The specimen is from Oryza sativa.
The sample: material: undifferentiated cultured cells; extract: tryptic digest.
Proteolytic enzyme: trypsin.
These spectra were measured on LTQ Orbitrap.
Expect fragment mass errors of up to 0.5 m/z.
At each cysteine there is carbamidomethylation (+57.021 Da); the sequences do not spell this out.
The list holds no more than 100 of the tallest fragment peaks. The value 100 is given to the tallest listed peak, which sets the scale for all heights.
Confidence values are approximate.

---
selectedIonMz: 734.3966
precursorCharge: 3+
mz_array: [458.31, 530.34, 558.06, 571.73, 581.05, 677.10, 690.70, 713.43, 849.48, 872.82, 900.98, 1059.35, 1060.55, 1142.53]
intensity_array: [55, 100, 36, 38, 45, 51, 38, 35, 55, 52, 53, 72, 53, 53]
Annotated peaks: y_4 = 458.31, y_7 = 849.48, y_9 2+ = 530.34, y_10 2+ = 581.05, b_10 = 1142.53, b_10 2+ = 571.73, b_12 2+ = 677.10, b_15 2+ = 872.82, b_16 2+ = 900.98
Peptide call: HFGILNPDFTPIYDLGLLR
Certainty: high
PTMs: none
Molecular formula: C105H157N25O27
Calculated monoisotopic mass: 2200.1681 Da
Mass error: -0.0 ppm
Share of listed intensity explained: 68%
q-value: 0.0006
Observed mass: 2200.168 Da
Stretches of unproven order: H1-F9, P11-I12, Y13-L15, L17-R19